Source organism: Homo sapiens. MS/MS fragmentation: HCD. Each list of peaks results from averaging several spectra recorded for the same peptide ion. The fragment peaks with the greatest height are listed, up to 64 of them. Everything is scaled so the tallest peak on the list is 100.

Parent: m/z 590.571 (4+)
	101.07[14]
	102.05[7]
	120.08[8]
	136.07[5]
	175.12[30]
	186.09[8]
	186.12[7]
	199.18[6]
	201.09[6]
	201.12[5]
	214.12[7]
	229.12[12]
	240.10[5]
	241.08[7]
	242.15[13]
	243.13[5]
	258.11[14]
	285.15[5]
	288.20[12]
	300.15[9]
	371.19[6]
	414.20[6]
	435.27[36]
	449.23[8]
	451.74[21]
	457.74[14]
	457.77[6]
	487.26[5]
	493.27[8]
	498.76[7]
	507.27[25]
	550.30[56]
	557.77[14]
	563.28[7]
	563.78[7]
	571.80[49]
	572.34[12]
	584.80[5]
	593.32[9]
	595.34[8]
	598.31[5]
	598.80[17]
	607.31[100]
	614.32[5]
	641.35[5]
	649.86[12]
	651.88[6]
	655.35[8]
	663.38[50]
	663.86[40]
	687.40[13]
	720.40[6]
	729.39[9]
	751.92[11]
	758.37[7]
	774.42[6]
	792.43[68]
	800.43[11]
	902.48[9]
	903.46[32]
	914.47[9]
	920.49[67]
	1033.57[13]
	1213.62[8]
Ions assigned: 175.12 y1 +R; 288.20 y2 +L; 435.27 y3 +F; 550.30 y4 +D; 663.38 y5 +I; 792.43 y6 +E; 920.49 y7 +Q; 1033.57 y8 +I; 487.26 b4; 729.39 b6 +LE; 800.43 b7 +A; 914.47 b8 +N; 457.74 b8 2+; 507.27 b9 2+ +V; 571.80 b10 2+ +E; 1213.62 b11 +A; 607.31 b11 2+; 663.86 b12 2+ +L; 720.40 b13 2+ +I; 774.42 y6-H2O; 902.48 y7-H2O; 903.46 y7-NH3; 451.74 y7-H2O 2+; 449.23 b8-NH3 2+; 498.76 b9-NH3 2+; 563.28 b10-NH3 2+; 598.31 b11-H2O 2+; 598.80 b11-NH3 2+; 655.35 b12-NH3 2+; 186.09 int. AN; 186.12 int. NV-CO; 201.09 int. EA; 201.12 int. DL-CO; 214.12 int. NV; 229.12 int. DL; 240.10 int. QE-H2O; 242.15 int. IQ; 243.13 int. LE; 258.11 int. QE; 285.15 int. ANV; 300.15 int. VEA; 371.19 int. IQE; 414.20 int. EANV; 101.07 imm. Q; 102.05 imm. E; 120.08 imm. F; 563.78 b10-NH3 2+ M+1
Best hit: RKSDLEANVEALIQEIDFLR, 99%
Modified residues: none
Elemental formula: C103H171N29O34
Calculated monoisotopic mass: 2358.2543 Da
Residues whose order the peaks leave open: R1-D4, L5-E6